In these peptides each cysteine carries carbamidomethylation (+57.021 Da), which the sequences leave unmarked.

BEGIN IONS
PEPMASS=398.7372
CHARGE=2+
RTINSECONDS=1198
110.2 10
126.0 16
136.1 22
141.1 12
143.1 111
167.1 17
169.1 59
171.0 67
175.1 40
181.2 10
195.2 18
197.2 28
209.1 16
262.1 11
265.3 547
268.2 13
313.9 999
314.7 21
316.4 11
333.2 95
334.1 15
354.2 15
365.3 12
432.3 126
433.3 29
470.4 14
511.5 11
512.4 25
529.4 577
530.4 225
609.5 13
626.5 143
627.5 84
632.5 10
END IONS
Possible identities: {"VAPPVASR": "99%"}
Precursor error: -0.6 ppm
Share of listed intensity explained: 87%
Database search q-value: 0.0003
Observed mass: 795.460 Da
Annotation:
143.1 a2
171.0 b2
175.1 y1
265.3 y5++
313.9 y6++
333.2 y3
432.3 y4
433.3 y4 M+1
512.4 y5-NH3
529.4 y5
530.4 y5 M+1
626.5 y6

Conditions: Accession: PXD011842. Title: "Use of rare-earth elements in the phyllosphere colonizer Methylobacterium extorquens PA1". Biological source: Methylorubrum extorquens PA1. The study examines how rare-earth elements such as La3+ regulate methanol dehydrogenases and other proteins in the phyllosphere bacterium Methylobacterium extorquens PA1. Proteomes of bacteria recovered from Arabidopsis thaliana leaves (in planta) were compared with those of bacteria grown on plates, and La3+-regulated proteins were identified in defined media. Recorded for this sample: strain: PA1; material: bacterial cells. Cleaved with trypsin. The instrument in this experiment was Orbitrap Fusion; ions were fragmented by HCD. Fragment tolerance: 0.5 m/z.